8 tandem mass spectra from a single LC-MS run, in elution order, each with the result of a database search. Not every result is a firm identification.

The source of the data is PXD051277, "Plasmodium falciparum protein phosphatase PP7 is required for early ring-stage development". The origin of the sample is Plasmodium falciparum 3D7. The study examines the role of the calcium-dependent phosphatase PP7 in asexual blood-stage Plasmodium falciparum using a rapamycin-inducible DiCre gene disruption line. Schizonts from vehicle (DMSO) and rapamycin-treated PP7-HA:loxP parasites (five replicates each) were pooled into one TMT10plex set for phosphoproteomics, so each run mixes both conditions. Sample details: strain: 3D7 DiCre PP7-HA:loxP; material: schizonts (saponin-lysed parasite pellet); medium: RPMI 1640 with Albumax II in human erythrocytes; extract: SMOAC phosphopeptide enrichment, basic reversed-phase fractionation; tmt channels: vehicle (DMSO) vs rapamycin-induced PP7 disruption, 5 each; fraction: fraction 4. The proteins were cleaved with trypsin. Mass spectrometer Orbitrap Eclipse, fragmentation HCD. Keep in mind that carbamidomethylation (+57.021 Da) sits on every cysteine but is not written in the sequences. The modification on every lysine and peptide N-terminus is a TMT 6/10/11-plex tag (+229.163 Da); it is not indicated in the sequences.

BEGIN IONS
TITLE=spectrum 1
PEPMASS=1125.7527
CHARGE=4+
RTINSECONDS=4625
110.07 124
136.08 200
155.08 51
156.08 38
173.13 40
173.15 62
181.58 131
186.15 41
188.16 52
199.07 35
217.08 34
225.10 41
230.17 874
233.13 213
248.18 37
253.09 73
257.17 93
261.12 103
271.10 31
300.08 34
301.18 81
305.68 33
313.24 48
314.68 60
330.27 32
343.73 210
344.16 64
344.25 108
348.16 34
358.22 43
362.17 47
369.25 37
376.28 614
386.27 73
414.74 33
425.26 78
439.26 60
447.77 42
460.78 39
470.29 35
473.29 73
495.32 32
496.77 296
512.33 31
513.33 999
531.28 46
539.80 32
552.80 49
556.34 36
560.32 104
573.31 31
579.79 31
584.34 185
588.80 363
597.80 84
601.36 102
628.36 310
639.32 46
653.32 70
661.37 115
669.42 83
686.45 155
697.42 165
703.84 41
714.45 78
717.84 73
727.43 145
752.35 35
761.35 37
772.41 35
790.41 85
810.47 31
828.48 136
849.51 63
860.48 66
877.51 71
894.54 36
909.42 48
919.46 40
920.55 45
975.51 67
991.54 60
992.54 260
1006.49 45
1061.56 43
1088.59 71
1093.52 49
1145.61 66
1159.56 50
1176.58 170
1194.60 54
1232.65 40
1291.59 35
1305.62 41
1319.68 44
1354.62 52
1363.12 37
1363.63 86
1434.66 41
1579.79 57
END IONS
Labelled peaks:
mz,ion
376.28,y1
513.33,y2
257.17,y2(2+)
628.36,y3
314.68,y3(2+)
727.43,y4
828.48,y5
414.74,y5(2+)
991.54,y6
1088.59,y7
1145.61,y8
573.31,y8(2+)
1232.65,y9
1319.68,y10
1579.79,y12
386.27,b1
601.36,b3
301.18,b3(2+)
714.45,b4
877.51,b5
439.26,b5(2+)
992.54,b6
496.77,b6(2+)
495.32,y2-18
305.68,y3-18(2+)
810.47,y5-18
470.29,b2-17
584.34,b3-17
697.42,b4-17
860.48,b5-17
975.51,b6-17
1061.56,b7-98
531.28,b7-98(2+)
1176.58,b8-98
588.80,b8-98(2+)
1305.62,b9-98
653.32,b9-98(2+)
1434.66,b10-98
717.84,b10-98(2+)
761.35,b11-98(2+)
686.45,a4
849.51,a5
155.08,internal GP
199.07,internal ES-18
217.08,internal ES
225.10,internal DH-28
233.13,internal PY-28
253.09,internal DH
261.12,internal PY
344.16,internal PYT-18
348.16,internal PYS
362.17,internal PYT
473.29,internal KD
560.32,internal SKD
661.37,internal TSKD
110.07,imm(H)
136.08,imm(Y)
230.17,cleaved tag
Shortlist: {"RTNIYDS(ph)DEESESS(ph)EETSKDPYSSGPYTVDHK": 0.30, "RTNIYDS(ph)DEESESSEETS(ph)KDPYSSGPYTVDHK": 0.25, "RTNIYDS(ph)DEESES(ph)SEETSKDPYSSGPYTVDHK": 0.20, "RTNIYDS(ph)DEESESSEET(ph)SKDPYSSGPYTVDHK": 0.15}
Positional isomers that this scan does not fully resolve.

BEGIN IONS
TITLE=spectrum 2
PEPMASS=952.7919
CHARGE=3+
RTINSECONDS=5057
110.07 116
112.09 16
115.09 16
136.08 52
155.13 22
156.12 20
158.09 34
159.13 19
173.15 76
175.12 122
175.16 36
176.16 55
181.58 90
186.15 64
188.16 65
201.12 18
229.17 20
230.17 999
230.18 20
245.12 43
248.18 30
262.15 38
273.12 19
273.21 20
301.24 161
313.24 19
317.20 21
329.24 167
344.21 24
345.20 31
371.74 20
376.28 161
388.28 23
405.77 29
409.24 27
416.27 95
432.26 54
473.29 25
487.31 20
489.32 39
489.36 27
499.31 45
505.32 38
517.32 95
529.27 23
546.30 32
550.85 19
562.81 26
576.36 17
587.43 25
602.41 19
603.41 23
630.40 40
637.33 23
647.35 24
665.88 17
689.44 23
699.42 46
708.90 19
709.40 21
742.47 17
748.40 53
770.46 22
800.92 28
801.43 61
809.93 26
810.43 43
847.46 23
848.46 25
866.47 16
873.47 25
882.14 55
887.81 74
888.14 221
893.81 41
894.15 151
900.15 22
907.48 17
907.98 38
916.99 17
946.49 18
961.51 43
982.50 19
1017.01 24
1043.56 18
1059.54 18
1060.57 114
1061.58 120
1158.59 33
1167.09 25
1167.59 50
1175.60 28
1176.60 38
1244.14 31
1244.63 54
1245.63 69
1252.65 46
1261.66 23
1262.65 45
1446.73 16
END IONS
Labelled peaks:
mz,ion
175.12,y1
262.15,y2
432.26,y4
546.30,y5
647.35,y6
748.40,y7
847.46,y8
961.51,y9
1060.57,y10
1175.60,y11
329.24,b1
416.27,b2
517.32,b3
630.40,b4
158.09,y1-17
245.12,y2-17
529.27,y5-17
1043.56,y10-17
1244.63,y12-98
499.31,b3-18
699.42,b5-98
770.46,b6-98
1059.54,b8-98
708.90,b9-98(2+)
301.24,a1
388.28,a2
489.32,a3
602.41,a4
273.12,internal TNG
112.09,imm(R-17)
230.17,cleaved tag
709.40,b9-98(2+) 13C
848.46,y8 13C
1061.58,y10 13C
1176.60,y11 13C
1245.63,y12-98 13C
Shortlist: {"VSTIS(ph)ACEKS(ph)DVNVTTNGISR": 0.99}
Formula: C106[13C]8H198N30[15N]2O46P2S
Monoisotopic mass: 2855.3543 Da
Intensity explained: 52%
Cleavages seen: 14 of 20
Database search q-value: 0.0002
Order taken from the database: S5-S10, G18-I19

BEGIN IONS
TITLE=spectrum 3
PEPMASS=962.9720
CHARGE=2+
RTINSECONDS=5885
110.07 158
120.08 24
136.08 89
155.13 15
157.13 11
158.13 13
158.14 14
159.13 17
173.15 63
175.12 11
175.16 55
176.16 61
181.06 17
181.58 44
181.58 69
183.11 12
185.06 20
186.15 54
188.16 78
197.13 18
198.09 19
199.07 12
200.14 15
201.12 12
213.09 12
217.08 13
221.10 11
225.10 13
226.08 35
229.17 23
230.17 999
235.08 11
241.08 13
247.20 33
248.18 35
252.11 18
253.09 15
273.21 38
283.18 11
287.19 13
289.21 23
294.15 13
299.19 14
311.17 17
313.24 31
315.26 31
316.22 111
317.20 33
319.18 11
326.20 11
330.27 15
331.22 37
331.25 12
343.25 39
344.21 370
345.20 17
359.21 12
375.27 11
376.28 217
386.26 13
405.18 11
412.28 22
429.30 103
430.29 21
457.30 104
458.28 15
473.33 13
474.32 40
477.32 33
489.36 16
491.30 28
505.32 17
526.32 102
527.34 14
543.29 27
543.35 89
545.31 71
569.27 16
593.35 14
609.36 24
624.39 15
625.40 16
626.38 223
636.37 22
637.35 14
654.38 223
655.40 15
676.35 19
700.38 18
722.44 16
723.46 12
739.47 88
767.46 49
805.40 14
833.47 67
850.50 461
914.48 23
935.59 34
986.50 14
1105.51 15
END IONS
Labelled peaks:
mz,ion
376.28,y1
477.32,y2
624.39,y3
723.46,y4
331.22,b1
430.29,b2
545.31,b3
676.35,b4
805.40,b5
412.28,b2-18
120.08,imm(F)
230.17,cleaved tag
Shortlist: {"TVDMES(ph)TEVFTK": 0.70, "TVDMEST(ph)EVFTK": 0.15}
Positional isomers that this scan does not fully resolve.

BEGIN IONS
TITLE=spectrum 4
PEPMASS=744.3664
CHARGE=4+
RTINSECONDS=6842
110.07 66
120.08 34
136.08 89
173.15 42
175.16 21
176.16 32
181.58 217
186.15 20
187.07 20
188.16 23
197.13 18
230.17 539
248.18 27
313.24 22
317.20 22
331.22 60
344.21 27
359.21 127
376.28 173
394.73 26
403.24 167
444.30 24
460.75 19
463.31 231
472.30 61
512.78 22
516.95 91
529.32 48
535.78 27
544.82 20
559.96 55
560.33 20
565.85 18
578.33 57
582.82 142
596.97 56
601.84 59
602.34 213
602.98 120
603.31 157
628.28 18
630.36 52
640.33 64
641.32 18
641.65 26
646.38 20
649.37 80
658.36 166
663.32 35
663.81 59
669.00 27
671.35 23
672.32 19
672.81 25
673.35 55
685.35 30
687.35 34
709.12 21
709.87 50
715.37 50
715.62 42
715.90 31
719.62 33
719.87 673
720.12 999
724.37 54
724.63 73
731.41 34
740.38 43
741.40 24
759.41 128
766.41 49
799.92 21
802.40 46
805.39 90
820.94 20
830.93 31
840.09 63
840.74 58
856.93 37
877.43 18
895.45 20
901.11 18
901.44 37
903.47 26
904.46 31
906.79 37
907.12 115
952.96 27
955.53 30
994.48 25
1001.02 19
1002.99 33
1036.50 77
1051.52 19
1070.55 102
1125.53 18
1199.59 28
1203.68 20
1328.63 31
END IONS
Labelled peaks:
mz,ion
376.28,y1
463.31,y2
578.33,y3
649.37,y4
403.24,y5(2+)
460.75,y6(2+)
582.82,y8(2+)
640.33,y9(2+)
516.95,y11(3+)
559.96,y12(3+)
602.98,y13(3+)
641.32,y14(3+)
359.21,b1
472.30,b2
529.32,b3
658.36,b4
759.41,b5
560.33,y3-18
394.73,y5-17(2+)
903.47,y6-17
709.87,y10-17(2+)
766.41,y11-17(2+)
830.93,y12-17(2+)
895.45,y13-17(2+)
952.96,y14-17(2+)
1002.99,y15-98(2+)
741.40,b5-18
955.53,b7-98
1070.55,b8-98
1199.59,b9-98
1328.63,b10-98
856.93,b13-98(2+)
1036.50,b16-98(2+)
331.22,a1
444.30,a2
630.36,a4
731.41,a5
719.87,p-98(4+)
187.07,internal GE
230.17,cleaved tag
603.31,y13(3+) 13C
641.65,y14(3+) 13C
720.12,p-98(4+) 13C
Shortlist: {"ELGETLT(ph)DEELRDMIDRADSK": 0.99}
Formula: C115[13C]8H207N30[15N]2O48PS
Monoisotopic mass: 2973.4408 Da
Intensity explained: 67%
Cleavages seen: 17 of 20
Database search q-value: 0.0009
Order taken from the database: L6-T7, L11-R12, M14-I15

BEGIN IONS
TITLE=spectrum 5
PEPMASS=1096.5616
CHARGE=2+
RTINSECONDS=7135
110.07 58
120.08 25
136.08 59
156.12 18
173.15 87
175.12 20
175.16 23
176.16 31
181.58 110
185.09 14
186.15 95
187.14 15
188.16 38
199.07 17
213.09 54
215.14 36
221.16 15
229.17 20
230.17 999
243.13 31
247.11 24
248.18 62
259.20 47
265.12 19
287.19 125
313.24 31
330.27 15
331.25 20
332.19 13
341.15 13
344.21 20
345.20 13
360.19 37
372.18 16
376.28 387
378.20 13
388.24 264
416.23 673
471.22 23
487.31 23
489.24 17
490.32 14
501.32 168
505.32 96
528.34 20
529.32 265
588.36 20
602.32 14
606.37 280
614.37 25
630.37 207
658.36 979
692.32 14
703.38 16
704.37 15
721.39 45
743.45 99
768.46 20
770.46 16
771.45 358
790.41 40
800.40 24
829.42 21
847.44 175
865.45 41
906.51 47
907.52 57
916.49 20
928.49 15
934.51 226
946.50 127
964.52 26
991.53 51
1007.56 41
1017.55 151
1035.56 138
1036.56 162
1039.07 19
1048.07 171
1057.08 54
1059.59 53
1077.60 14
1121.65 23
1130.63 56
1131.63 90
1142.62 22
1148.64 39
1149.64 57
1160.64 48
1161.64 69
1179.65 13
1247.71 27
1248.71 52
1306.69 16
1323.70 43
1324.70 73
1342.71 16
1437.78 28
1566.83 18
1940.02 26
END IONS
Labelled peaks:
mz,ion
376.28,y1
505.32,y2
606.37,y3
721.39,y4
287.19,b1
416.23,b2
529.32,b3
658.36,b4
771.45,b5
934.51,b6
1035.56,b7
1148.64,b8
1247.71,b9
487.31,y2-18
588.36,y3-18
703.38,y4-18
704.37,y4-17
790.41,y5-98
847.44,y6-98
946.50,y7-98
1059.59,y8-98
1160.64,y9-98
1323.70,y10-98
916.49,b6-18
1017.55,b7-18
1130.63,b8-18
259.20,a1
388.24,a2
501.32,a3
630.37,a4
743.45,a5
906.51,a6
1007.56,a7
187.14,internal TI-28
215.14,internal TI
243.13,internal EI
247.11,internal YT-18
265.12,internal YT
360.19,internal IYT-18
372.18,internal EIE
378.20,internal IYT
136.08,imm(Y)
230.17,cleaved tag
1036.56,b7 13C
1161.64,y9-98 13C
Shortlist: {"GEIEIYTIVGS(ph)DTEK": 0.99}
Formula: C88[13C]8H157N18[15N]2O35P
Monoisotopic mass: 2191.1067 Da
Intensity explained: 78%
Cleavages seen: 13 of 14
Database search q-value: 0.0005
Order taken from the database: G10-S11

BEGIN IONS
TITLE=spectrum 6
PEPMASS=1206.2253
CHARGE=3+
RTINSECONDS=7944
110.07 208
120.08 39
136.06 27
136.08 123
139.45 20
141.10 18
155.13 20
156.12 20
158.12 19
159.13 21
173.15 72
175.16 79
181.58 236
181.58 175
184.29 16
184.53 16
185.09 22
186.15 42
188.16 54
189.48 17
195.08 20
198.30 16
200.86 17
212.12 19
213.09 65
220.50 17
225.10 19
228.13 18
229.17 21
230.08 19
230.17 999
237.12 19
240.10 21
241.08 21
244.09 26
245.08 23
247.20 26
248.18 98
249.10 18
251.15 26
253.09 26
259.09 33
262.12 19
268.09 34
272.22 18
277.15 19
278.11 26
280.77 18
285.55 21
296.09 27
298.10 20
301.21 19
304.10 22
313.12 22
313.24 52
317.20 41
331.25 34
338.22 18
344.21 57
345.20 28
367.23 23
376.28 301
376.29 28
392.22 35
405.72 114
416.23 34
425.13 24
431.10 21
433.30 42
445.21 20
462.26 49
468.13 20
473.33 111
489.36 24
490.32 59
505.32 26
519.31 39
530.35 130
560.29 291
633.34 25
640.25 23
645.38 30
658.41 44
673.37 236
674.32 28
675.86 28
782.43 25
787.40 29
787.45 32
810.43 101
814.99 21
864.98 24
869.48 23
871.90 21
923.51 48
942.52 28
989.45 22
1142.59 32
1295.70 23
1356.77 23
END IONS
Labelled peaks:
mz,ion
376.28,y1
473.33,y2
530.35,y3
658.41,y4
787.45,y5
317.20,b1
560.29,b3
673.37,b4
810.43,b5
405.72,b5(2+)
923.51,b6
462.26,b6(2+)
633.34,b9(2+)
674.32,y10-17(2+)
645.38,a4
782.43,a5
110.07,imm(H)
120.08,imm(F)
136.08,imm(Y)
230.17,cleaved tag
Shortlist: {"SQDIHILNDTY(ph)LY(ph)VTSDEEGFEQGPK": 0.25, "SQDIHILNDTY(ph)LYVTS(ph)DEEGFEQGPK": 0.15, "SQDIHILNDTYLY(ph)VTS(ph)DEEGFEQGPK": 0.15, "SQDIHILNDTY(ph)LYVT(ph)SDEEGFEQGPK": 0.10}
Positional isomers that this scan does not fully resolve.

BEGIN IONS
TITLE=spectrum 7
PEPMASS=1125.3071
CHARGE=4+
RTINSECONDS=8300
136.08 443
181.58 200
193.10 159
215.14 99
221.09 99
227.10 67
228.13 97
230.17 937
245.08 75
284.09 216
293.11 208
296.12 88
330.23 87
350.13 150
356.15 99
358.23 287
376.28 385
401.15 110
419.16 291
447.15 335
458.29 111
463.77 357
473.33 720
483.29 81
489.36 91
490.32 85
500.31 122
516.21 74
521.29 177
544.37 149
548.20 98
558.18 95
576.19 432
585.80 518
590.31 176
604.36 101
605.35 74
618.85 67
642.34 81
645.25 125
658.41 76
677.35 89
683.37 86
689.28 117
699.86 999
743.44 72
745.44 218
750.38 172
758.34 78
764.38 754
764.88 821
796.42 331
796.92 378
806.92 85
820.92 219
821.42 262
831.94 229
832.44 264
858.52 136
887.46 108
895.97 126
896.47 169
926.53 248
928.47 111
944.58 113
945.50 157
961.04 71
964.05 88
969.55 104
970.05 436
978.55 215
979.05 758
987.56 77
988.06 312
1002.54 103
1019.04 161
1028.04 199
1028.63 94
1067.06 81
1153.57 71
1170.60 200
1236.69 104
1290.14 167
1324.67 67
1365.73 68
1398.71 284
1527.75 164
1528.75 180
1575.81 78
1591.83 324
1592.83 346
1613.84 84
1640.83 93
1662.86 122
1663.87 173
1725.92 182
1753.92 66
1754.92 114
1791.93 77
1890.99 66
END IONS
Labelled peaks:
mz,ion
376.28,y1
490.32,y2
604.36,y3
944.58,y6
1236.69,y8
618.85,y8(2+)
1365.73,y9
683.37,y9(2+)
1591.83,y11
796.42,y11(2+)
1662.86,y12
831.94,y12(2+)
895.97,y13(2+)
945.50,y14(2+)
500.31,b2
926.53,b6
463.77,b6(2+)
1170.60,b8
585.80,b8(2+)
642.34,b9(2+)
1398.71,b10
699.86,b10(2+)
1527.75,b11
764.38,b11(2+)
1640.83,b12
820.92,b12(2+)
1753.92,b13
743.44,y4-17
887.46,y13-17(2+)
483.29,b2-17
1153.57,b8-17
1725.92,a13
350.13,internal EGY
356.15,internal PEE
136.08,imm(Y)
230.17,cleaved tag
764.88,b11(2+) 13C
796.92,y11(2+) 13C
821.42,b12(2+) 13C
832.44,y12(2+) 13C
896.47,y13(2+) 13C
1528.75,b11 13C
1592.83,y11 13C
1663.87,y12 13C
1754.92,b13 13C
Shortlist: {"NRPLTDEDLDELLPS(ph)EGYEIVQAPEEYEAIRNNK": 0.65, "NRPLTDEDLDELLPSEGY(ph)EIVQAPEEYEAIRNNK": 0.35}
Positional isomers that this scan does not fully resolve.

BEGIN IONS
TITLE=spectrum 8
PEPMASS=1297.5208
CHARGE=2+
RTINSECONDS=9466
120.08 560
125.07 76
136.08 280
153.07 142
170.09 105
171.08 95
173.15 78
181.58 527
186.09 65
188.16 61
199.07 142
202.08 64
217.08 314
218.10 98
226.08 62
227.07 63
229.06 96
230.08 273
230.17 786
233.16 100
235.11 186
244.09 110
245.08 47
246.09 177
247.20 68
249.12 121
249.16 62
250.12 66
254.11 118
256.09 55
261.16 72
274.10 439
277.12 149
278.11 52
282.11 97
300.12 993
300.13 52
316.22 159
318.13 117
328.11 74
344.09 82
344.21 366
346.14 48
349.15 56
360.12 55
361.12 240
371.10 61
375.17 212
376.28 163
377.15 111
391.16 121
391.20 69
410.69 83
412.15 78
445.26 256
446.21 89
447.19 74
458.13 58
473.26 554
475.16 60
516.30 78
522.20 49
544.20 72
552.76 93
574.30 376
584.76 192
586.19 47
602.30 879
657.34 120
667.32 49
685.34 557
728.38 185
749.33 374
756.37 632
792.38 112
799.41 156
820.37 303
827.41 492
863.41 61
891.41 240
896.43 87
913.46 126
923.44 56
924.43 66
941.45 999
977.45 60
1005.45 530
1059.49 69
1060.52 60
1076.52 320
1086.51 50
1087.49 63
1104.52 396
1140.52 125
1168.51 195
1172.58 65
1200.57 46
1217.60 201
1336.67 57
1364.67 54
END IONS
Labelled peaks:
mz,ion
344.21,b1
473.26,b2
602.30,b3
749.33,b4
820.37,b5
891.41,b6
1005.45,b7
1168.51,b8
217.08,y2-98
318.13,y3-98
685.34,b4-64
756.37,b5-64
827.41,b6-64
941.45,b7-64
1104.52,b8-64
1217.60,b9-64
1364.67,b10-64
316.22,a1
445.26,a2
574.30,a3
792.38,a5
863.41,a6
977.45,a7
1140.52,a8
349.15,internal ANY
361.12,internal MND
377.15,internal NDF
391.16,internal FEN
391.20,internal NYL
475.16,internal NMND
522.20,internal FENM
120.08,imm(F)
136.08,imm(Y)
230.17,cleaved tag
Shortlist: {"NEEM(ox)AANYLFENMNDFTS(ph)E": 0.80, "NEEM(ox)AANYLFENMNDFT(ph)SE": 0.15}
Positional isomers that this scan does not fully resolve.